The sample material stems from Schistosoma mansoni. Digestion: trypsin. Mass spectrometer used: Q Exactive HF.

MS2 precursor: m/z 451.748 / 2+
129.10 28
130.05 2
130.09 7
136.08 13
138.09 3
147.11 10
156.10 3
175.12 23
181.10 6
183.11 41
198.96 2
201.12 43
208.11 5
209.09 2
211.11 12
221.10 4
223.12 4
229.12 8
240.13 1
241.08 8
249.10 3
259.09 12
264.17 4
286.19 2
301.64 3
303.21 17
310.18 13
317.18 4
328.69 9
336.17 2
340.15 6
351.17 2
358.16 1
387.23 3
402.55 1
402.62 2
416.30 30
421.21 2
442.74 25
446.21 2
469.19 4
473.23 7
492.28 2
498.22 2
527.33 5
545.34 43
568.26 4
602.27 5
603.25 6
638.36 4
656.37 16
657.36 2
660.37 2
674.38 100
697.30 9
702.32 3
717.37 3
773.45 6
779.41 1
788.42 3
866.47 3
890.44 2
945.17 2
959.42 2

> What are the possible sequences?
EVEELKR [99%]

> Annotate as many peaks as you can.
175.12,y1 +R
303.21,y2 +K
416.30,y3 +L
545.34,y4 +E
674.38,y5 +E
773.45,y6 +V
387.23,y6^2
229.12,b2 +EV
358.16,b3 +E
286.19,y2-NH3
527.33,y4-H2O
264.17,y4-H2O^2
656.37,y5-H2O
657.36,y5-NH3
328.69,y5-H2O^2
211.11,b2-H2O
340.15,b3-H2O
469.19,b4-H2O
201.12,a2
442.74,p-H2O^2
241.08,internal-EE-H2O
259.09,internal-EE

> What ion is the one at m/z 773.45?
The identity of the m/z 773.45 peak is y6: the last 6 residues (VEELKR), charge 1+.

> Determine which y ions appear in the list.
y1, y2, y3, y4, y5 and y6.

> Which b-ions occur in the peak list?
b2 and b3.

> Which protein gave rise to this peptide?
Paramyosin (A0A3Q0KIP4), residues 1371 to 1377; it is shared, with other genes numbering 3.